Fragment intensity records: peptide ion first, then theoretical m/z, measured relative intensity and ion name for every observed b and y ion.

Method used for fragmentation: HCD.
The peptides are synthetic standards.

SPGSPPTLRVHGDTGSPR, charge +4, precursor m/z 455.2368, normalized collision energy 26
175.1190;10 y1 | 185.0921;120 b2 | 242.1135;40 b3 | 259.1401;10 y5 2+ |
272.1717;20 y2 | 329.1456;30 b4 | 359.2037;10 y3 | 377.2086;10 b11 3+ |
416.2252;70 y4 | 434.5581;10 b13 3+ | 464.9163;80 y13 3+ | 497.2672;999 y14 3+ |
517.2729;90 y5 | 526.2778;80 y15 3+ | 541.2785;30 y10 2+ | 545.2850;250 y16 3+ |
577.6359;90 y17 3+ | 597.8206;30 y11 2+ | 632.2998;30 y6 | 648.3444;50 y12 2+ |
689.3213;40 y7 | 696.8707;320 y13 2+ | 745.3972;120 y14 2+ | 817.4239;10 y16 2+

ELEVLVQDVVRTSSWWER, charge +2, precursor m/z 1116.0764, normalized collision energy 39
175.1190;999 y1 | 243.1339;609 b2 | 372.1765;979 b3 | 471.2449;450 b4 |
584.3290;110 b5 | 653.3386;979 y10 2+ | 824.4155;120 y13 2+ | 850.3842;150 y6 |
880.9576;130 y14 2+ | 930.4918;290 y15 2+ | 951.4319;210 y7 | 1051.5551;170 y17 2+

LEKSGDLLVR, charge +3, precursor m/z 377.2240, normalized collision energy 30
175.1190;509 y1 | 194.1394;40 y3 2+ | 243.1339;80 b2 | 250.6814;10 y4 2+ |
258.1448;50 b5 2+ | 274.1874;879 y2 | 315.6583;50 b6 2+ | 371.2289;30 b3 |
387.2714;969 y3 | 444.2691;190 y8 2+ | 458.2609;40 b4 | 500.3555;410 y4 |
508.7904;50 y9 2+ | 515.2824;50 b5 | 615.3824;100 y5 | 630.3093;220 b6 |
672.4039;260 y6 | 743.3934;70 b7 | 759.4359;999 y7

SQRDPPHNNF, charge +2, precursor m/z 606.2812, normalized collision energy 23
216.0979;10 b2 | 372.1990;30 b3 | 394.1721;50 y3 | 409.6988;50 b7 2+ |
466.7203;230 b8 2+ | 487.2259;999 b4 | 498.7359;20 y8 2+ | 523.7418;330 b9 2+ |
531.2310;30 y4 | 584.2787;90 b5 | 628.2838;30 y5 | 681.3315;20 b6 |
725.3365;949 y6 | 818.3904;150 b7 | 840.3635;20 y7 | 932.4333;20 b8 |
996.4646;20 y8

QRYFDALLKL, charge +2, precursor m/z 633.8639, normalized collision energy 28
260.1969;450 y2 | 285.1670;20 b2 | 373.2809;90 y3 | 391.1850;40 b6 2+ |
447.7271;50 b7 2+ | 448.2303;20 b3 | 504.2691;10 b8 2+ | 557.4021;90 y5 |
568.3166;30 b9 2+ | 595.2987;10 b4 | 710.3256;220 b5 | 781.3628;230 b6 |
894.4468;629 b7 | 1007.5309;999 b8 | 1135.6259;20 b9